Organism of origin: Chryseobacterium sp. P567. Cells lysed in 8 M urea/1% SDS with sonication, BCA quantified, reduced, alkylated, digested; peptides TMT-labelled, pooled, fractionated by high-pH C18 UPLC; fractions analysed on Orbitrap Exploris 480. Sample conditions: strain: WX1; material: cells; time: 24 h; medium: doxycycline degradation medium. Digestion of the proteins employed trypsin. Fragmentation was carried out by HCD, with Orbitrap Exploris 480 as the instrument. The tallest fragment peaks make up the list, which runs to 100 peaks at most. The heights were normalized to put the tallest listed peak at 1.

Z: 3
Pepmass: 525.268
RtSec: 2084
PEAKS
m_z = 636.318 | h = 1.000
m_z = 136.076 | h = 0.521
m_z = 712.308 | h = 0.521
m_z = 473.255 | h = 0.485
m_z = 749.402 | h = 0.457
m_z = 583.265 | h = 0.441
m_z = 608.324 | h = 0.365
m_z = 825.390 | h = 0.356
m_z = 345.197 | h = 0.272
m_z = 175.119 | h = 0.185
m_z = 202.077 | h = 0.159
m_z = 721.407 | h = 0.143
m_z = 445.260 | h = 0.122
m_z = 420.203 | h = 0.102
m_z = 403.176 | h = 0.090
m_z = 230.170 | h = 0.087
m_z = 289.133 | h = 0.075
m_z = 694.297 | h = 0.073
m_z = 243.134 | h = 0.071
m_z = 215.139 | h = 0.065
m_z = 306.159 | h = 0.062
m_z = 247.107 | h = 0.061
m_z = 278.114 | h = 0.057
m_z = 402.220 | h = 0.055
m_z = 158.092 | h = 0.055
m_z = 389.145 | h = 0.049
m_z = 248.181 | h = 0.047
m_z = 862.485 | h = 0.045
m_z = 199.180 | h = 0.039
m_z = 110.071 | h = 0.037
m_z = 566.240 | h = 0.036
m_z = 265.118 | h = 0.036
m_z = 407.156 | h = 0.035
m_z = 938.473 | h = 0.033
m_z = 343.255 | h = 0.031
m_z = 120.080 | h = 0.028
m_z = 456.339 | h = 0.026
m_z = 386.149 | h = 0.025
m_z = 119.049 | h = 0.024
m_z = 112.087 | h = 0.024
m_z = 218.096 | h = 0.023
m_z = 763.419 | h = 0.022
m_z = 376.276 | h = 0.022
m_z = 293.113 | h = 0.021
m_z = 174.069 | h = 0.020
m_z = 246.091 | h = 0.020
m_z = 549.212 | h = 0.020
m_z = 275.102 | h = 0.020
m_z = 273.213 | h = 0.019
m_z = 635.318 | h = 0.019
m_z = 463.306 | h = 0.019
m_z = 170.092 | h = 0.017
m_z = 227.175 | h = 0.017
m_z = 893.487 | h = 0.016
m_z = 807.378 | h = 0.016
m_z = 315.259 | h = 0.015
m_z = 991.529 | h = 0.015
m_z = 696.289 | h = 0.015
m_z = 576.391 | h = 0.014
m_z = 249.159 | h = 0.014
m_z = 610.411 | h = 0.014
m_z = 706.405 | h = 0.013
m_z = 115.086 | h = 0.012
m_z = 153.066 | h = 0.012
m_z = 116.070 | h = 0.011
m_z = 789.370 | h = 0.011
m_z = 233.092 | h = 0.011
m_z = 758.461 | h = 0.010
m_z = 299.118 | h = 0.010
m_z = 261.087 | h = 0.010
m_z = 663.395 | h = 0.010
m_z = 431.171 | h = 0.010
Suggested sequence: (tmt)-N(deam)GAYLLEYNMR - 99%
Modifications: a TMT 6/10/11-plex tag on the N-terminus and deamidation on N1; Formula: C67[13C]4H109N16[15N]O21S; Matched intensity: 88%; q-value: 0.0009
Fragment matches: 636.318 = b4 | 136.076 = immonium Y | 712.308 = y5 | 473.255 = b3 | 749.402 = b5 | 583.265 = y4 | 608.324 = a4 | 825.390 = y6 | 345.197 = b1 | 175.119 = y1 | 721.407 = a5 | 445.260 = a3 | 420.203 = y3 | 403.176 = y3-NH3 | 230.170 = intact tag | 289.133 = y2-NH3 | 694.297 = y5-H2O | 243.134 = int LE | 215.139 = int LE-CO | 306.159 = y2 | 278.114 = int YN | 402.220 = b2 | 158.092 = y1-NH3 | 389.145 = int EYN-H2O | 862.485 = b6 | 199.180 = int LL-CO | 566.240 = y4-NH3 | 265.118 = int EY-CO | 407.156 = int EYN | 938.473 = y7 | 112.087 = immonium R-NH3 | 218.096 = int NM-CO | 293.113 = int EY | 246.091 = int NM | 275.102 = int EY-H2O | 227.175 = int LL | 807.378 = y6-H2O | 991.529 = b7